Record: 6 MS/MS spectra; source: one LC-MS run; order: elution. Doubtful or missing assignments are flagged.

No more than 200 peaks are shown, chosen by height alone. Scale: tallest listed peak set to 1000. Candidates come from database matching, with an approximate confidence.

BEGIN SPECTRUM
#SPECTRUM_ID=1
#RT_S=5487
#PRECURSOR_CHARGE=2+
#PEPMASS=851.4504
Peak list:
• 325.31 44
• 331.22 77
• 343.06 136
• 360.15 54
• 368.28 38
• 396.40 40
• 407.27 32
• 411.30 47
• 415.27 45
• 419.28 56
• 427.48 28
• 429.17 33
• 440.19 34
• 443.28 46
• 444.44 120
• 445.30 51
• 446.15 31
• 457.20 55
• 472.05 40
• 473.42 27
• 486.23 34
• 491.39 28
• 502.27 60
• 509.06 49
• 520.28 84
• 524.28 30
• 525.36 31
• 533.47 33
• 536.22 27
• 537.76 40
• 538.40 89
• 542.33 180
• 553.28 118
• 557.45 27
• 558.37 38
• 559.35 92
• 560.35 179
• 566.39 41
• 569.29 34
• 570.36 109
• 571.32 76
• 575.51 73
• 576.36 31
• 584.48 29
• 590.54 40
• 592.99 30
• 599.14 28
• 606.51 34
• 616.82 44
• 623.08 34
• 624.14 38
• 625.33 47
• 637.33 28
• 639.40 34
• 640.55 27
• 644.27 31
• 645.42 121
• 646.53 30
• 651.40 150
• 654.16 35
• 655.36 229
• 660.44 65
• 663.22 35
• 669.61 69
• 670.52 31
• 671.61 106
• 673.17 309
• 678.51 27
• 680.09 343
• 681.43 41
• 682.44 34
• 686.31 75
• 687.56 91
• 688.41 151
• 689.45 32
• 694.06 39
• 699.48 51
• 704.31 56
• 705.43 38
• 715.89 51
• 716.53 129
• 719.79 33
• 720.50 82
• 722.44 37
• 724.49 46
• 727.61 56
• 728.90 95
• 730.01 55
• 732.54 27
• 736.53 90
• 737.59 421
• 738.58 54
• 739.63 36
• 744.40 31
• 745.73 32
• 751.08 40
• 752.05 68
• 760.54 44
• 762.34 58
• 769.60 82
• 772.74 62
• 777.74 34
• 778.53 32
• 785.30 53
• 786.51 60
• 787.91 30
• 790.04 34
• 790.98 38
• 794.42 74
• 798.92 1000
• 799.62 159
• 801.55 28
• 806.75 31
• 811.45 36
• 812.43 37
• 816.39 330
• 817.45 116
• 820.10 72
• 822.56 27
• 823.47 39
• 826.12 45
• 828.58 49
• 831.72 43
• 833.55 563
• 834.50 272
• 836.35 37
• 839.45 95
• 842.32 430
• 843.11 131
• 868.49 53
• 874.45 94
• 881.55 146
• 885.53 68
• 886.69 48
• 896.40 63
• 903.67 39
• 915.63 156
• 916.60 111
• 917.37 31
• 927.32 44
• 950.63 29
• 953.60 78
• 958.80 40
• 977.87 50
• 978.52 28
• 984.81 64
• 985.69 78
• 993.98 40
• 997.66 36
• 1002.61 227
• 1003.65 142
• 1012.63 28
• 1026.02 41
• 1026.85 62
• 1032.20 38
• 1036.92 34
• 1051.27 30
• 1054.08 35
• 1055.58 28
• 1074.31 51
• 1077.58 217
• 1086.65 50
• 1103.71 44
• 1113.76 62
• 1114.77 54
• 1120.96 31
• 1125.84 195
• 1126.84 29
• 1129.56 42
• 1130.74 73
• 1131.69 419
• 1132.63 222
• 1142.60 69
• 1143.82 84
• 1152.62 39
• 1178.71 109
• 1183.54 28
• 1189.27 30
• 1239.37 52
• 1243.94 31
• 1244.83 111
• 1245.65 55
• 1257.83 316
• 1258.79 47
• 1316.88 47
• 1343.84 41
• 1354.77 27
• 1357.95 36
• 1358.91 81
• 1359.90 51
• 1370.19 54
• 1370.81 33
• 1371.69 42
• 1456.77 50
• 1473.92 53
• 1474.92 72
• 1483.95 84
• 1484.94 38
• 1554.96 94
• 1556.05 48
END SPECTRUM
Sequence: NLDNIESVKEDILAK picked at isotope +1
Confidence: more likely than not
Competing matches: n/a
Assignments: 331.22 -> y3; 343.06 -> b3; 440.19 -> b4-NH3; 444.44 -> y4; 457.20 -> b4; 542.33 -> a5 or y5-NH3; 553.28 -> b5-NH3; 559.35 -> y5; 570.36 -> b5; 680.09 -> y12²⁺; 681.43 -> b6-H2O; 688.41 -> y6; 689.45 -> y6+i; 699.48 -> b6; 737.59 -> y13²⁺; 786.51 -> b7; 816.39 -> y7; 817.45 -> y7+i; 842.32 -> precursor-H2O²⁺; 885.53 -> b8; 886.69 -> b8+i; 915.63 -> y8; 916.60 -> y8+i; 1002.61 -> y9; 1003.65 -> y9+i; 1131.69 -> y10; 1132.63 -> y10+i; 1142.60 -> b10; 1244.83 -> y11; 1245.65 -> y11+i; 1257.83 -> b11; 1258.79 -> b11+i; 1358.91 -> y12; 1359.90 -> y12+i; 1370.81 -> b12; 1483.95 -> b13; 1484.94 -> b13+i; 1554.96 -> b14; 1556.05 -> b14+i

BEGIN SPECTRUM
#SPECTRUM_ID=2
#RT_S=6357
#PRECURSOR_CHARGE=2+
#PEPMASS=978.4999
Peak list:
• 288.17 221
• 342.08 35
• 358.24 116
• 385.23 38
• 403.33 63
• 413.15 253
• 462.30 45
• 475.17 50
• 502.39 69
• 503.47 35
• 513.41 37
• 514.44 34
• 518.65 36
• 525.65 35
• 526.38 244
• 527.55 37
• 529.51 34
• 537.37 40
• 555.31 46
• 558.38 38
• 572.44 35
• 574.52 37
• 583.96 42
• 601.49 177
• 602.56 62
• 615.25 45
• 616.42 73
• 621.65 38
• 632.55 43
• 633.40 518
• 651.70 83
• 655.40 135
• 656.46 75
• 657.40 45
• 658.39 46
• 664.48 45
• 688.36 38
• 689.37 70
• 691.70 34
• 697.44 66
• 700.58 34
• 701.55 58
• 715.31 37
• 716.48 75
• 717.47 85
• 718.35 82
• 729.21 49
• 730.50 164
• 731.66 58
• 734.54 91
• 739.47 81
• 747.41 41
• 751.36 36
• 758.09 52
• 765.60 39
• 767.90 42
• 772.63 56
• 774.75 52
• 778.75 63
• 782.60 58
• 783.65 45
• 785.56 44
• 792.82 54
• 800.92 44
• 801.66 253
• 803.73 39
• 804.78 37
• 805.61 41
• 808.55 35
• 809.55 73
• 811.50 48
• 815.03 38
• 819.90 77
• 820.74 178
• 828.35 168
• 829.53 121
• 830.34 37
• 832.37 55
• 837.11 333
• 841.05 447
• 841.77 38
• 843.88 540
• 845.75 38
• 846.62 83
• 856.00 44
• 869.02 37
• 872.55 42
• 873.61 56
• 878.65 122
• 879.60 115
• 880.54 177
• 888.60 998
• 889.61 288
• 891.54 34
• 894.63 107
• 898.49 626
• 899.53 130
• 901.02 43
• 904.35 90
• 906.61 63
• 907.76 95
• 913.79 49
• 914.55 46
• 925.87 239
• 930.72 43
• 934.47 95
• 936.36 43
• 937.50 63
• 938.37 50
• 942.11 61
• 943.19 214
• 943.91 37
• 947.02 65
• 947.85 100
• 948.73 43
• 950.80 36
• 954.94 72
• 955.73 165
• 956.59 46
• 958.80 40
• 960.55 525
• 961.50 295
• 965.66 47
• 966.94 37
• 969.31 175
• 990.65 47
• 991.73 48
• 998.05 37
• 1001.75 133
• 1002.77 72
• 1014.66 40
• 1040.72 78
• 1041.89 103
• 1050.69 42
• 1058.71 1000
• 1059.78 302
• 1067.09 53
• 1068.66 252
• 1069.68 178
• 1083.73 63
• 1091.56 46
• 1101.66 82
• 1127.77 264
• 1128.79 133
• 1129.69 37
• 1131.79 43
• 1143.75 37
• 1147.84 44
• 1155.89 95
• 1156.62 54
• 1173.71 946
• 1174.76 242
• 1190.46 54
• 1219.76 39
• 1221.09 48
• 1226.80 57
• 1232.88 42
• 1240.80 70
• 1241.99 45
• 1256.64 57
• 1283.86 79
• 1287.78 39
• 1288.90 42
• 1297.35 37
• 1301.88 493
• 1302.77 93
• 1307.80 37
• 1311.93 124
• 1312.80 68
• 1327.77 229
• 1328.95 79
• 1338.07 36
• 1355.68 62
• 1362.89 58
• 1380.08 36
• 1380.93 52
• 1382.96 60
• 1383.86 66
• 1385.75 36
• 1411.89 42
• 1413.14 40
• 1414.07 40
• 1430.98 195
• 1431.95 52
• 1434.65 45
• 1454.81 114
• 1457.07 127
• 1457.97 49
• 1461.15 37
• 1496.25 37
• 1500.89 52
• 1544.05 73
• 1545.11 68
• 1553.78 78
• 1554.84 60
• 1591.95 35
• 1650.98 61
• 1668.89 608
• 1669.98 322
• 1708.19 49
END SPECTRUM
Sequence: (+26)-AADELEKDGISAEVVDLR
Confidence: more likely than not
Competing matches: n/a
Assignments: 288.17 -> y2; 403.33 -> y3; 413.15 -> b4; 502.39 -> y4; 526.38 -> b5; 527.55 -> b5+i; 601.49 -> y5; 602.56 -> y5+i; 651.70 -> y12²⁺; 655.40 -> b6; 656.46 -> b6+i; 730.50 -> y6; 731.66 -> y6+i; 801.66 -> y7; 837.11 -> y15²⁺; 880.54 -> b8-H2O; 888.60 -> y8; 889.61 -> y8+i; 894.63 -> y16²⁺; 898.49 -> b8; 899.53 -> b8+i; 937.50 -> b9-H2O; 1001.75 -> y9; 1002.77 -> y9+i; 1050.69 -> b10-H2O; 1058.71 -> y10; 1059.78 -> y10+i; 1068.66 -> b10; 1069.68 -> b10+i; 1173.71 -> y11; 1174.76 -> y11+i; 1301.88 -> y12; 1302.77 -> y12+i; 1327.77 -> a13; 1355.68 -> b13; 1430.98 -> y13; 1431.95 -> y13+i; 1454.81 -> b14; 1553.78 -> b15; 1554.84 -> b15+i; 1650.98 -> b16-H2O; 1668.89 -> b16; 1669.98 -> b16+i

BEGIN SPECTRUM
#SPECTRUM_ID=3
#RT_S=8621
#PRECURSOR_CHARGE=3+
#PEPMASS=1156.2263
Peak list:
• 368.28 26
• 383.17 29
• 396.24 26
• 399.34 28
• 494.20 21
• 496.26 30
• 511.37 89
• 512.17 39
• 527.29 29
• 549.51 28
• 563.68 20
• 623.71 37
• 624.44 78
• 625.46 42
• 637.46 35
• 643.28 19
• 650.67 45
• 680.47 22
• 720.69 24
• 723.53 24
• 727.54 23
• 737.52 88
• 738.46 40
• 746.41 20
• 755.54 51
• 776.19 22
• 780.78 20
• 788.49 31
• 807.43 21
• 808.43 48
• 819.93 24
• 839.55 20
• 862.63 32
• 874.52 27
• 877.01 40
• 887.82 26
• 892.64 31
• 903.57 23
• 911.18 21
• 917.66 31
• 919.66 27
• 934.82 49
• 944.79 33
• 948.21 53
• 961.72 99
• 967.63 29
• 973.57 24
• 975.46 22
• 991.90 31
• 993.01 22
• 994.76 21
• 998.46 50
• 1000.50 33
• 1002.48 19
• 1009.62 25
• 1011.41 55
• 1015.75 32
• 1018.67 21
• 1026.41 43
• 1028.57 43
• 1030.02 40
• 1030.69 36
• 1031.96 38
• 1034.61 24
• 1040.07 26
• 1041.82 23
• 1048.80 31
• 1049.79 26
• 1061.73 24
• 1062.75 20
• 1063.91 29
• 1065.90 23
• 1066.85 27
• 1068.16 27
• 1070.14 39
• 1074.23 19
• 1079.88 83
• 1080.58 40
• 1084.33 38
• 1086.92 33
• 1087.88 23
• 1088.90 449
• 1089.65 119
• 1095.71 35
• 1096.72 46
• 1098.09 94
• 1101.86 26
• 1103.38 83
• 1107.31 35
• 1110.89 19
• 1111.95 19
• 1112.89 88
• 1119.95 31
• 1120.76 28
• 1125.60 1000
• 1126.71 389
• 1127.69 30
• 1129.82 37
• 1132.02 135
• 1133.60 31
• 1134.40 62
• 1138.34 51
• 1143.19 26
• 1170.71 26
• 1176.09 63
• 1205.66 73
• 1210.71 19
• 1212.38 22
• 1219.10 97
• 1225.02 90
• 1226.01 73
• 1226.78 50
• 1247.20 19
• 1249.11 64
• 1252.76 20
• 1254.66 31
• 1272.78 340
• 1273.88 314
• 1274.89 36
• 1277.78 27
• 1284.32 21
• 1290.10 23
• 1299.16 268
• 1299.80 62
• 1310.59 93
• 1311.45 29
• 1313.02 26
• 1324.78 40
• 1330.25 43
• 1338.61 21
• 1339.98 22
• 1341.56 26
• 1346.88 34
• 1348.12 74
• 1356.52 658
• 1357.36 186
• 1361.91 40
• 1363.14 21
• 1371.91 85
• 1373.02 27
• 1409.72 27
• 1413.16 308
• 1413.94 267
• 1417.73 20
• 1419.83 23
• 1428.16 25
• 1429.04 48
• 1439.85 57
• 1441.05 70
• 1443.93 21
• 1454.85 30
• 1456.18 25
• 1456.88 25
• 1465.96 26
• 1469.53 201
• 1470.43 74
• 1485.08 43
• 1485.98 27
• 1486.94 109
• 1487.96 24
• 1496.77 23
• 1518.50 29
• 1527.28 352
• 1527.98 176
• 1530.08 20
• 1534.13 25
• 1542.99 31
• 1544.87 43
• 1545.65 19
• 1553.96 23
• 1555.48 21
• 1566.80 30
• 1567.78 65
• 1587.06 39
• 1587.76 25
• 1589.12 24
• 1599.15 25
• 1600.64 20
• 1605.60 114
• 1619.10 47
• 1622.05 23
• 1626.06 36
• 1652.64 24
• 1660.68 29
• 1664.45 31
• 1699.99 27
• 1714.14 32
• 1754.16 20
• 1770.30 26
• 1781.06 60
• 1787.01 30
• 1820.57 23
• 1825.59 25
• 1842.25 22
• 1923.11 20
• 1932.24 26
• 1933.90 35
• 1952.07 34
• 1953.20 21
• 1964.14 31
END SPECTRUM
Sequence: EQGVDLIDC(cam)SSGALVHADIN(deam)VFPGYQVSFAEK
Confidence: highly likely
Competing matches: n/a
Bonds covered: 15 of 31
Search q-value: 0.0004
Order not fixed by the main ion series: E1-Q2, G3-V4, D5-L6, A13-V15, H16-I19, G24-Q26, V27-K32
Assignments: 511.37 -> b5-H2O; 512.17 -> b5-H2O+i; 680.47 -> y6; 737.52 -> b7-H2O; 755.54 -> b7; 1028.57 -> y9; 1030.69 -> b9; 1098.09 -> b21²⁺; 1103.38 -> y20²⁺; 1125.60 -> y10; 1126.71 -> y10+i; 1132.02 -> y21²⁺; 1219.10 -> y23²⁺; 1272.78 -> y11; 1273.88 -> y11+i; 1299.16 -> y24²⁺; 1356.52 -> y25²⁺; 1371.91 -> y12; 1373.02 -> y12+i; 1413.16 -> y26²⁺; 1486.94 -> y13; 1487.96 -> y13+i; 1527.28 -> y28²⁺; 1544.87 -> b15; 1605.60 -> y30²⁺; 1923.11 -> y17

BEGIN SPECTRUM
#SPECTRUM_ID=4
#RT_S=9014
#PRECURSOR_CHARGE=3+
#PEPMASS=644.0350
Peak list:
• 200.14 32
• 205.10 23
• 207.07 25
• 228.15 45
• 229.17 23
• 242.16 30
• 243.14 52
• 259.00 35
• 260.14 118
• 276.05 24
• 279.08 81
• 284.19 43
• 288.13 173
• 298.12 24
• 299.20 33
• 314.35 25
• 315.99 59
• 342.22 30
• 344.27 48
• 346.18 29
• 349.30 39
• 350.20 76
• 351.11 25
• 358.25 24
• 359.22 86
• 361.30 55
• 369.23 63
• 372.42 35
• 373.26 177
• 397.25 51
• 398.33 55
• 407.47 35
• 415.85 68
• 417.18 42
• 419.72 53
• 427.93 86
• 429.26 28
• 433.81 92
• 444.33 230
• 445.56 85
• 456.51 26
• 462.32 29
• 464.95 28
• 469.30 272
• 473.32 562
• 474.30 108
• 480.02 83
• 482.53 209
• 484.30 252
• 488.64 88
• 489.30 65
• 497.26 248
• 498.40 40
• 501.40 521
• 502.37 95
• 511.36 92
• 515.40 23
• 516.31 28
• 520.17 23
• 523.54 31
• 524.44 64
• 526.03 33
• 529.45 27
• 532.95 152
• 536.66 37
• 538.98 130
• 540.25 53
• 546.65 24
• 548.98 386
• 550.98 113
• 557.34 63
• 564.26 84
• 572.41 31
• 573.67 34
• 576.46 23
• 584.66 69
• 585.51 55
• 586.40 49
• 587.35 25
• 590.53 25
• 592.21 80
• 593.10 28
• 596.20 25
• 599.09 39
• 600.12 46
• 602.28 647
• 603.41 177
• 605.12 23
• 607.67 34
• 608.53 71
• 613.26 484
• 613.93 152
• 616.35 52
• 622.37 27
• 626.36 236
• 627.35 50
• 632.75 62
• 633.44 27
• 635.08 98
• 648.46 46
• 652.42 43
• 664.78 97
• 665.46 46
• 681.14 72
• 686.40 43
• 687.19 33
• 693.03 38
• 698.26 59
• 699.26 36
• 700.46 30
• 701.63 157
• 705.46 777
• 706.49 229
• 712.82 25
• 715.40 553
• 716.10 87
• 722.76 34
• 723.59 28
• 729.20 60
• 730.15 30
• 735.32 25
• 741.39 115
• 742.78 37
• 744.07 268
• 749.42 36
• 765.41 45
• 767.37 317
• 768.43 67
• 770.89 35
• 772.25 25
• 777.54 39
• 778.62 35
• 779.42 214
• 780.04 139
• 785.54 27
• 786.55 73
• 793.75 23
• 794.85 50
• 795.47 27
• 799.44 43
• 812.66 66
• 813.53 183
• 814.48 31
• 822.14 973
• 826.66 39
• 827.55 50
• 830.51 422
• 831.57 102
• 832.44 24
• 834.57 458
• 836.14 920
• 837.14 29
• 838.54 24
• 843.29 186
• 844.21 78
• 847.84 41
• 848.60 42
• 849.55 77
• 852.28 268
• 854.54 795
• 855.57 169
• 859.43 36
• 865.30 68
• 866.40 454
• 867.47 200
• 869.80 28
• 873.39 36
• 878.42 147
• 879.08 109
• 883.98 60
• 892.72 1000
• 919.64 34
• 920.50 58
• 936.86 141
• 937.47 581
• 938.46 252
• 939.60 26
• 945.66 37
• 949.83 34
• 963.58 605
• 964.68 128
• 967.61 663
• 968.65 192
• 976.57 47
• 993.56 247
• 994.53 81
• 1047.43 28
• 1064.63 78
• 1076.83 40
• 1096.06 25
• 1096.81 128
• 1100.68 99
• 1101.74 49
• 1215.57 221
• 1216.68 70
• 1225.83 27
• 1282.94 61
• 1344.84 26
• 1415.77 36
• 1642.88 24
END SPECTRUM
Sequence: (cam)-KIVLDDLIEEGFGALIK
Confidence: about even
Competing matches: K(cam)IVLDDLIEEGFGALIK (less likely)
The doubt is over which residue is modified.
Assignments under the best match: 260.14 -> y2; 299.20 -> b2; 373.26 -> y3; 398.33 -> b3; 427.93 -> b7²⁺; 444.33 -> y4; 473.32 -> y9-H2O²⁺; 482.53 -> y9²⁺; 484.30 -> b8²⁺ or y5-NH3; 501.40 -> y5; 502.37 -> y5+i; 511.36 -> b4; 538.98 -> y10²⁺; 548.98 -> b9²⁺; 613.26 -> b10²⁺; 626.36 -> b5; 627.35 -> b5+i; 648.46 -> y6; 701.63 -> y13-H2O²⁺; 705.46 -> y7; 706.49 -> y7+i; 715.40 -> b12²⁺; 741.39 -> b6; 744.07 -> b13²⁺; 767.37 -> y14²⁺; 779.42 -> b14²⁺; 834.57 -> y8; 836.14 -> b15²⁺; 854.54 -> b7; 855.57 -> b7+i; 892.72 -> b16²⁺; 963.58 -> y9; 964.68 -> y9+i; 967.61 -> b8; 968.65 -> b8+i; 1096.81 -> b9

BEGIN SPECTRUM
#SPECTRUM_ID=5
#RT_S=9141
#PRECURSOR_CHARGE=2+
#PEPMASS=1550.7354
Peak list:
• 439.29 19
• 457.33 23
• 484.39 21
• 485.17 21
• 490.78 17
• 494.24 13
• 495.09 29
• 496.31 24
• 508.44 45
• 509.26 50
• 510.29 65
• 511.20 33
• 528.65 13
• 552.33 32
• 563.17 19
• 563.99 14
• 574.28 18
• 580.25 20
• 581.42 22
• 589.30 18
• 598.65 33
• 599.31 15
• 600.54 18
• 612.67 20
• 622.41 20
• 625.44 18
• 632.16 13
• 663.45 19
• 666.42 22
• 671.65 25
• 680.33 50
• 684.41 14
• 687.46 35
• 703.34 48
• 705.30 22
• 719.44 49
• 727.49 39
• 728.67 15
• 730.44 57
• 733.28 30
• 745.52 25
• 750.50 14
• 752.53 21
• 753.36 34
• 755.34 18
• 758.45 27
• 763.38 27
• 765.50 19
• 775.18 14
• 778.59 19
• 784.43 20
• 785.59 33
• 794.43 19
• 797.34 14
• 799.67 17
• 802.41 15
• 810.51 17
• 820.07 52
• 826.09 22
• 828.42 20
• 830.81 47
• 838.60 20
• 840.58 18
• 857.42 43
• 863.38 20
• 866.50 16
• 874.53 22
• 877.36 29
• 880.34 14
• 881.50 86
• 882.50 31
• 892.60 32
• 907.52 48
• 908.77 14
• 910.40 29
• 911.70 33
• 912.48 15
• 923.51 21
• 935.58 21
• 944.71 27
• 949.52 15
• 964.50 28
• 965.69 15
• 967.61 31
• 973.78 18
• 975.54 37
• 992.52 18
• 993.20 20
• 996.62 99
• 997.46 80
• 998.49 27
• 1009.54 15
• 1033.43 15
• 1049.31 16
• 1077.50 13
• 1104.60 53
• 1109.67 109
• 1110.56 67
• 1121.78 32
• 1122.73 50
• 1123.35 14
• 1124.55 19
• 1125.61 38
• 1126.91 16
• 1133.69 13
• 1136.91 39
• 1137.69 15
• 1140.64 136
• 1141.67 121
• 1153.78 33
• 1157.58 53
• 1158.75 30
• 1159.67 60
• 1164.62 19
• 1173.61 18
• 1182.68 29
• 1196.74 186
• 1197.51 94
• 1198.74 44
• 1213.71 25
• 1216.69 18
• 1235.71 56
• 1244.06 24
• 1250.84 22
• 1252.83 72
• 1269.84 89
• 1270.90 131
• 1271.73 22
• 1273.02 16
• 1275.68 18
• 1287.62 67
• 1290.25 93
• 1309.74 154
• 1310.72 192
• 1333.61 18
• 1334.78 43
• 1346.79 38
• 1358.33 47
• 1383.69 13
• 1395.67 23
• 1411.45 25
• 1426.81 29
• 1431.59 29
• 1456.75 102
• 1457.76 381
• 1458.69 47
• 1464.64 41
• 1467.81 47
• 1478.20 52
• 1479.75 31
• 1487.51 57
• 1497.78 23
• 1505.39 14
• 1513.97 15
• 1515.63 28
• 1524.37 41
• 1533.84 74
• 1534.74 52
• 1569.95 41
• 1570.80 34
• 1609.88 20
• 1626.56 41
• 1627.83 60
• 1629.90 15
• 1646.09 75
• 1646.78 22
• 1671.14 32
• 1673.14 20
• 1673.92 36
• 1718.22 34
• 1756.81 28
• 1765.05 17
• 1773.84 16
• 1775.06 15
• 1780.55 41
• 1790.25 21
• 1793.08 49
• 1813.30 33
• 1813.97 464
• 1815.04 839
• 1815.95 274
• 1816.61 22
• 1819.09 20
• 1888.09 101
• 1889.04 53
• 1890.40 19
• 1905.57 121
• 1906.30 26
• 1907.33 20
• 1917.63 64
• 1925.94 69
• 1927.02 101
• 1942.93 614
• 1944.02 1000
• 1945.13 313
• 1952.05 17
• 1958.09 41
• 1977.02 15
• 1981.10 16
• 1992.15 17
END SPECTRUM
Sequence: GNQDSISLETIEPFLFLSIDQEN(deam)GNYR
Confidence: more likely than not
Competing matches: GNQDSISLETIEPFLFLSIDQENGN(deam)YR (less likely)
The doubt is over which residue is modified.
Assignments under the best match: 484.39 -> b5-H2O; 509.26 -> y4; 753.36 -> y6; 881.50 -> y7; 882.50 -> y7+i; 996.62 -> y8; 1109.67 -> y9; 1110.56 -> y9+i; 1140.64 -> b11-H2O; 1196.74 -> y10; 1269.84 -> b12-H2O; 1270.90 -> b12-NH3; 1271.73 -> b12-NH3+i; 1287.62 -> b12; 1309.74 -> y11; 1456.75 -> y12; 1569.95 -> y13; 1570.80 -> y13+i; 1627.83 -> b15-NH3; 1813.97 -> y15; 1888.09 -> b17-NH3; 1889.04 -> b17-NH3+i; 1942.93 -> y16

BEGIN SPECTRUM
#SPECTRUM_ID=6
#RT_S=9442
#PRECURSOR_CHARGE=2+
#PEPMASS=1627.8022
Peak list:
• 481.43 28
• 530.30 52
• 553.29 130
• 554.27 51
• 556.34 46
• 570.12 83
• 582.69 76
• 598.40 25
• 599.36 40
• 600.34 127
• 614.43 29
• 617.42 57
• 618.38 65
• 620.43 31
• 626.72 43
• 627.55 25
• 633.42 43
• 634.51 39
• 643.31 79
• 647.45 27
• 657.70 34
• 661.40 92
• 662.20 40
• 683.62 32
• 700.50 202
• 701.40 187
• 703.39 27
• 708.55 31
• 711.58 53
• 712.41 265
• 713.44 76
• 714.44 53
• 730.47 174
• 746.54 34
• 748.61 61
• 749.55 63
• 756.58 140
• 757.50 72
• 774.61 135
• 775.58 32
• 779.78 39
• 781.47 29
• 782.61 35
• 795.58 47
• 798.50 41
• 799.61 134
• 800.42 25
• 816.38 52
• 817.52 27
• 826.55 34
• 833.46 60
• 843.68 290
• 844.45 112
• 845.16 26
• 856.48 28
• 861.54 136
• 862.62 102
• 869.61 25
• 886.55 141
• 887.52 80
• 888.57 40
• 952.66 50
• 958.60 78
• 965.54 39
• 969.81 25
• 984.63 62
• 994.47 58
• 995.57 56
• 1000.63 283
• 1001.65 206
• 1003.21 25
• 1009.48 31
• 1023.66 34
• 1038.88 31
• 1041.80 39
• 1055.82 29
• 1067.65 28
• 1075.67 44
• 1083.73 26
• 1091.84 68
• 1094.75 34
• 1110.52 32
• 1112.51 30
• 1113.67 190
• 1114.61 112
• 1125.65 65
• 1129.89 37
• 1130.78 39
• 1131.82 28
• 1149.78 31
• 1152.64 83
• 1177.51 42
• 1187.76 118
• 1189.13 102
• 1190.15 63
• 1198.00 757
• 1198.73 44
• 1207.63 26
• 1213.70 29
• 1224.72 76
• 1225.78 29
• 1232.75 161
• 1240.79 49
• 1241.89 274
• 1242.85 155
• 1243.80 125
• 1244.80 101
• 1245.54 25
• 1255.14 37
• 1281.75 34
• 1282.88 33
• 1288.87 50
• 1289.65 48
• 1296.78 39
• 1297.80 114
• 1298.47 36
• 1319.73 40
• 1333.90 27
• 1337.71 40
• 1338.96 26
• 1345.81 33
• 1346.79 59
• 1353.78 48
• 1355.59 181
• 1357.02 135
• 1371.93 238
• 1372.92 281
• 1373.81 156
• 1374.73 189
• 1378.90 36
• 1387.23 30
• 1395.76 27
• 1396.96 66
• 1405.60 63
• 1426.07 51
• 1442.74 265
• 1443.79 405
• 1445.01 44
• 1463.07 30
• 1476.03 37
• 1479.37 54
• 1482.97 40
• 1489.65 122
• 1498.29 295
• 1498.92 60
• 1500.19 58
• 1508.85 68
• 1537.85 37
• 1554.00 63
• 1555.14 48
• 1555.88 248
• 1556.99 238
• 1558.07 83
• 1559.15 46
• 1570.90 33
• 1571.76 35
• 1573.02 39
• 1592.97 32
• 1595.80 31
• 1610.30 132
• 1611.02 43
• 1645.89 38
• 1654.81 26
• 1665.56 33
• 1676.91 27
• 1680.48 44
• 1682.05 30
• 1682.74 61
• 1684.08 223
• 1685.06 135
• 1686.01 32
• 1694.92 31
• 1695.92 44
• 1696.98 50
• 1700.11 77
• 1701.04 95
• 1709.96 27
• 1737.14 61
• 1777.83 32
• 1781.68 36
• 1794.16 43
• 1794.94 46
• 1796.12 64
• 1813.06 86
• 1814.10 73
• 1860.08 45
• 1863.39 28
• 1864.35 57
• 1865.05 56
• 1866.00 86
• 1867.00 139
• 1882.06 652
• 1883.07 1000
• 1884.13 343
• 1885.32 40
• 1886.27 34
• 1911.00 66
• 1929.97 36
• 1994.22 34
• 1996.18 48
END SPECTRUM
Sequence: LFWTLLSPN(deam)GGGEPTGALAEEINSVFGSFDK
Confidence: highly likely
Competing matches: n/a
Bonds covered: 16 of 30
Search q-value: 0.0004
Order not fixed by the main ion series: L1-L5, N9-G10, P14-T15, G16-A17, A19-I22, G27-K31
Assignments: 553.29 -> y5; 554.27 -> y5+i; 661.40 -> b5; 662.20 -> b5+i; 700.50 -> y6; 756.58 -> b6-H2O; 757.50 -> b6-H2O+i; 774.61 -> b6; 775.58 -> b6+i; 799.61 -> y7; 800.42 -> y7+i; 843.68 -> b7-H2O; 861.54 -> b7; 886.55 -> y8; 887.52 -> y8+i; 958.60 -> b8; 1000.63 -> y9; 1001.65 -> y9+i; 1113.67 -> y10 or b10-NH3; 1130.78 -> b10; 1131.82 -> b10+i; 1187.76 -> b11; 1198.00 -> y24²⁺; 1224.72 -> y11-H2O; 1244.80 -> b12; 1297.80 -> y26²⁺; 1353.78 -> y12-H2O; 1373.81 -> b13; 1442.74 -> y13; 1537.85 -> y14-H2O; 1555.88 -> y14; 1556.99 -> y14+i; 1682.05 -> b17-H2O; 1684.08 -> y16; 1685.06 -> y16+i; 1796.12 -> b18-NH3; 1813.06 -> b18; 1814.10 -> b18+i; 1865.05 -> y18-NH3; 1866.00 -> b19-H2O; 1867.00 -> b19-NH3; 1882.06 -> y18; 1996.18 -> b20-NH3

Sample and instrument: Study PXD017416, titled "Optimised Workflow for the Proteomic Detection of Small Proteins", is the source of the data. Taxon: Bacillus subtilis subsp. subtilis str. 168. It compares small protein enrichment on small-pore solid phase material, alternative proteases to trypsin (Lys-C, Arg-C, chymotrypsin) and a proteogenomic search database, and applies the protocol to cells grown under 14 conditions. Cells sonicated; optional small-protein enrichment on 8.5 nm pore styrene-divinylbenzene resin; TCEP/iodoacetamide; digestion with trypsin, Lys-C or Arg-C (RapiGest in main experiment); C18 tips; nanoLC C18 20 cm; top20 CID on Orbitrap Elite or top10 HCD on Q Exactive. The sample: strain: 168 trp+; material: cells; extract: trypsin digest; method: LTQ Orbitrap Elite, CID. Digestion was done with trypsin. Ions fragmented via CID. Fragment tolerance: 0.5 m/z.